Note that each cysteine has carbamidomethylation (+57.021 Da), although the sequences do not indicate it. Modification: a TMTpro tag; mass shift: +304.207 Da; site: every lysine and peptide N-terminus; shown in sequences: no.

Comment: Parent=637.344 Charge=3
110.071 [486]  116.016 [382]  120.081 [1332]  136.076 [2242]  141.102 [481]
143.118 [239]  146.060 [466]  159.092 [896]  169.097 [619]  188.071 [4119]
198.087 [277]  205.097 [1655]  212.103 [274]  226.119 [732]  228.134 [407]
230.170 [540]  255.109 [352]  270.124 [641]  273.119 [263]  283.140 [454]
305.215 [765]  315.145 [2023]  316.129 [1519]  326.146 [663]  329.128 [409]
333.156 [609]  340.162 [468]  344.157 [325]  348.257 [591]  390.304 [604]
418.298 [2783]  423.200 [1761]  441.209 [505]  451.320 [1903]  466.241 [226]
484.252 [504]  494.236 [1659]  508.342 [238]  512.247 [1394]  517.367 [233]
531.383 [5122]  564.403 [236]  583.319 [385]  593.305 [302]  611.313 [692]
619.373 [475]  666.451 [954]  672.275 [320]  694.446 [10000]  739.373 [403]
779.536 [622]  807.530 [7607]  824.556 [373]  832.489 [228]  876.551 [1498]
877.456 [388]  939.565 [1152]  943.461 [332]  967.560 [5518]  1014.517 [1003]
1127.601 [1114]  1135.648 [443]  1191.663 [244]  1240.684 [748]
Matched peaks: 205.10 (y1), 333.16 (y2), 943.46 (y10), 418.30 (b1), 531.38 (b2), 694.45 (b3), 807.53 (b4), 967.56 (b5), 1135.65 (b7), 315.15 (y2-H2O), 316.13 (y2-NH3), 390.30 (a1), 666.45 (a3), 779.54 (a4), 939.57 (a5), 141.10 (int PA-CO), 169.10 (int PA), 226.12 (int PAG), 228.13 (int VQ), 273.12 (int GGGT), 283.14 (int PAGG), 329.13 (int CPA), 340.16 (int PAGGG), 441.21 (int PAGGGT), 136.08 (Y immonium), 159.09 (W immonium), 305.22 (intact tag)
Suggested sequence: LLYLCPAGGGTAVQW
How sure: very strong
Mods: only the fixed ones; Calculated mass: 1909.0092 Da; Explained intensity: 65%; Cleavages seen: 8 of 14; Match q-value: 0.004; Measured neutral mass: 1909.010 Da; Residues whose order the peaks leave open: P6-A7, G8-V13

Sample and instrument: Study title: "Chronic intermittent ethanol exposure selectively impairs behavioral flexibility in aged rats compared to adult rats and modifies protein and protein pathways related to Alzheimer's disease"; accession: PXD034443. Organism of origin: Rattus norvegicus. Sample details: material: hippocampus; time: young adult (8 weeks old at start); tmt mix: ethanol gavage and water gavage rats; fraction: 19. The peptides result from digestion with trypsin. Acquisition was done on Q Exactive HF.